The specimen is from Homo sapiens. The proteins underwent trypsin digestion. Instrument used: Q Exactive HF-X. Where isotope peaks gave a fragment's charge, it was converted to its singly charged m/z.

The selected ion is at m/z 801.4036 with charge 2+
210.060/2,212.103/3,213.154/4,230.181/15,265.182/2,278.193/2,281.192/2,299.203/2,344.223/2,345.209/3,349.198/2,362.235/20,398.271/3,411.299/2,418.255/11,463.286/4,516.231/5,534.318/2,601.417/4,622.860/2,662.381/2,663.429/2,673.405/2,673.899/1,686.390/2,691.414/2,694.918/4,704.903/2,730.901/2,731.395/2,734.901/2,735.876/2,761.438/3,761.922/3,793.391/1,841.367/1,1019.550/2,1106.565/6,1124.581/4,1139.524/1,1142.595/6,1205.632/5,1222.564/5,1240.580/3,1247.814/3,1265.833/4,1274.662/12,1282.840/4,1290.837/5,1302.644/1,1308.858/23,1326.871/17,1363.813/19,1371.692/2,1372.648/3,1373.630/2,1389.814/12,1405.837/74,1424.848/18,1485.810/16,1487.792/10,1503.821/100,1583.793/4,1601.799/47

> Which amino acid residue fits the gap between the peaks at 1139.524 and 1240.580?
Delta = 101.056; match: threonine (T) (residue mass 101.048).

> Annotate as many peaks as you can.
* 213.154 = b2-NH3
* 230.181 = b2
* 265.182 = y2
* 299.203 = b3-H3PO4
* 344.223 = y3-H2O
* 345.209 = y3-NH3
* 362.235 = y3
* 398.271 = b4-H3PO4
* 463.286 = y4
* 534.318 = y5
* 662.381 = y6
* 761.438 = y7
* 841.367 = b7
* 1019.550 = y9
* 1106.565 = y10
* 1139.524 = b10
* 1142.595 = b11-H3PO4
* 1205.632 = y11
* 1222.564 = b11-H2O
* 1240.580 = b11
* 1274.662 = y12-H3PO4
* 1371.692 = y13-H3PO4
* 1372.648 = y12
* 1601.799 = p

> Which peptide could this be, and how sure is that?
{"K[Label:2H(4)]PS[Phospho]VSEEVQATPNK[Label:2H(4)]": 0.99}

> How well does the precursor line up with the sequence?
Theoretical m/z 801.4047; mass error -1.4 ppm.

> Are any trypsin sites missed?
It has none.